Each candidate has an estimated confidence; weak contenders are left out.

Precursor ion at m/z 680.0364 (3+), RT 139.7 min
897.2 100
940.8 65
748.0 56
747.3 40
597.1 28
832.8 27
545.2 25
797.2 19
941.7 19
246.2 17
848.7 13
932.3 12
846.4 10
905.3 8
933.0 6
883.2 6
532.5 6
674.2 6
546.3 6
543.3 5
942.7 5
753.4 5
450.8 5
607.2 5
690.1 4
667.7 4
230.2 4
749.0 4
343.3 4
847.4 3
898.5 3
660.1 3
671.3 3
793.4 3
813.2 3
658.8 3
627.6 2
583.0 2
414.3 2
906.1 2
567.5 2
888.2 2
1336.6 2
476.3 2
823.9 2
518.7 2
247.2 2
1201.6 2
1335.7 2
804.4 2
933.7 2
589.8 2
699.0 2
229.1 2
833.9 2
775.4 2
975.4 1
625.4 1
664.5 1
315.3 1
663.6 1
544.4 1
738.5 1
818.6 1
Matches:
#1 [TMT6plex]-LAEK[TMT6plex]YEWDVAEAR (99%)
Modified residues: a TMT 6/10/11-plex tag on the N-terminus and a TMT 6/10/11-plex tag on K4
Monoisotopic mass: 2037.0937 Da
Cleavages seen: 12 of 12
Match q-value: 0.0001
Observed mass: 2037.087 Da
Specificity: one end was not made by the enzyme
Order taken from the database: none
Fragment annotation: 246.2: y2, 343.3: b1, 414.3: b2, 450.8: b4++, 532.5: b5++, 543.3: b3, 544.4: b3 iso1, 545.2: y5, 546.3: y5 iso1, 597.1: b6++, 660.1: y6, 674.2: p-H2O+++, 690.1: b7++, 747.3: b8++, 797.2: b9++, 813.2: y11++, 832.8: b10++, 846.4: y7, 847.4: y7 iso1, 848.7: y12++, 897.2: b11++, 932.3: b12++

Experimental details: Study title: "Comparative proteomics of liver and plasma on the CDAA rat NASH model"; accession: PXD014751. The biological source of the sample is Rattus norvegicus. Experimental condition: strain: Han Wistar (RjHan:WI); time: 12 weeks on diet; diet: CDAA and CSAA animals mixed in one TMT plex. Enzyme: trypsin. Fragmentation by CID; spectra measured on Orbitrap Fusion Lumos. Expect fragment mass errors of up to 0.5 m/z.